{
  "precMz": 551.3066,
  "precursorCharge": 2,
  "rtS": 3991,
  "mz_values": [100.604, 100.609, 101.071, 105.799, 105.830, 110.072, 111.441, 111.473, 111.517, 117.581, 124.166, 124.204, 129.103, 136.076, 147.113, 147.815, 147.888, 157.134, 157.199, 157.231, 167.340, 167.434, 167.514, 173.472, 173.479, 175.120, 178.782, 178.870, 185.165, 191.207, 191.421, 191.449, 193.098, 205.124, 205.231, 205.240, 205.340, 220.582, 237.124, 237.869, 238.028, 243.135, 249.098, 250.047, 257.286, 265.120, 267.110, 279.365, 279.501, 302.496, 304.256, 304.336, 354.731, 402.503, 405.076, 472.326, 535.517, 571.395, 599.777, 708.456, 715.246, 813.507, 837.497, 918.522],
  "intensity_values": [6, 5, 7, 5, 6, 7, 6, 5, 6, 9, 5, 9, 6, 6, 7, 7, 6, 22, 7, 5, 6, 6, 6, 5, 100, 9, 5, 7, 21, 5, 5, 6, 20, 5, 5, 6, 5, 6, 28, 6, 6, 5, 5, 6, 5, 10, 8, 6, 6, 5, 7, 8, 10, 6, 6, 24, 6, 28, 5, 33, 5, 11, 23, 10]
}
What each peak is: {"y(1)": 175.120, "y(4)": 472.326, "y(5)": 571.395, "y(6)": 708.456, "y(6)(2+)": 354.731, "y(7)": 837.497, "b(2)": 265.120, "a(2)": 237.124, "imm. H": 110.072, "imm. Y": 136.076}
Rank 1: TYEHVIALR (very high, 99%)
Molecular formula: C50H80N14O14 | Precursor error: +0.7 ppm | Backbone bonds with an ion: 5 of 8 | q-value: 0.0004 | Protein match: GMP synthase [glutamine-hydrolyzing] (guaA, Q72D86) | Protein's organism: Nitratidesulfovibrio vulgaris | Measured neutral mass: 1100.599 Da | Residues the ladder does not order: T1-Y2, I6-L8

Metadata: Organism of origin: Nitratidesulfovibrio vulgaris str. Hildenborough. Experimental condition: strain: Hildenborough DSM 644; material: whole cell pellet; treatment: no sulfamethoxazole; dose: 0 µM; medium: hydrogen, acetate, sulfate; time: day 31, late stationary phase; extract: tryptic digest of crude extract. The protease here was trypsin. Data were collected with HCD fragmentation on Orbitrap Fusion.